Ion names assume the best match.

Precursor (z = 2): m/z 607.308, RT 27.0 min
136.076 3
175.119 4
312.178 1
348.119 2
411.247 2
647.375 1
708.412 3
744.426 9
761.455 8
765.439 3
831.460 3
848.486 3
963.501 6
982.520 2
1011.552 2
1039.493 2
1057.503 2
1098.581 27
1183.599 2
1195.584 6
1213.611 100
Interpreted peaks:
mz,ion
175.119,y1+
761.455,y6+
848.486,y7+
1011.552,y8+
1098.581,y9+
1039.493,b9+
647.375,y5-NH3+
744.426,y6-NH3+
831.460,y7-NH3+
348.119,b3-H2O+
1213.611,precursor+
136.076,imm(Y)
Plausible peptides:
#1 DSYSPPHVRR | secure
Intensity explained: 86%; Species: Homo sapiens; Order not fixed by the main ion series: P5-R9

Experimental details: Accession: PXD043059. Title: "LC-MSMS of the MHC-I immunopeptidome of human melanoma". Source species: Homo sapiens. Experimental condition: extract: MHC class I immunoprecipitated peptides. Digestion protocol: none (no protease). What were the spectra measured on? orbitrap.